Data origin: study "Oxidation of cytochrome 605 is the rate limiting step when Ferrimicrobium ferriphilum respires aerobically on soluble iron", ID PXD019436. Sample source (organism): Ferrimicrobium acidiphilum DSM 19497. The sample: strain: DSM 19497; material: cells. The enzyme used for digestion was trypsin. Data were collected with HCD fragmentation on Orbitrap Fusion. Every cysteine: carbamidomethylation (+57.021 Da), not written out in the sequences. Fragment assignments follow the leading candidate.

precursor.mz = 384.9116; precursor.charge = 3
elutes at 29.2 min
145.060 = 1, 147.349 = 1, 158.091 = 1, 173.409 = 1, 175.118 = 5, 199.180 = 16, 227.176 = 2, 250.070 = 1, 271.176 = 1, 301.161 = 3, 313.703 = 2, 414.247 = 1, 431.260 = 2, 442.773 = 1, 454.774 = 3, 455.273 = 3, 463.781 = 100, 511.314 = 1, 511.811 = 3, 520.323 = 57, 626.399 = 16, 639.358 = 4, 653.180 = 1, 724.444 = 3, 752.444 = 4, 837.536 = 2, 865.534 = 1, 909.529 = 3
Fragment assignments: internal-GS at 145.060, y1-NH3 at 158.091, y1 at 175.118, a2 at 199.180, b2 at 227.176, y2-NH3 at 271.176, internal-GSR at 301.161, y5++ at 313.703, internal-IGSR at 414.247, y8-H2O++ at 454.774, y8-H2O++ isotope at 455.273, y8++ at 463.781, y9-H2O++ at 511.314, y9-NH3++ at 511.811, y9++ at 520.323, y5 at 626.399, a8 at 837.536, b8 at 865.534, y8-NH3 at 909.529
Peptide: IIGSRPIQLR (confidence 99%)
Elemental formula: C51H93N17O13
Matched intensity: 92%
Backbone bonds with an ion: 5 of 9
Protein: Hydroxymethylglutaryl-CoA lyase YngG (yngG2, A0A0D8FUS3)
Residues: 197-206
Organism: Ferrimicrobium acidiphilum
Order not shown by the fragments: G3-R5, P6-Q8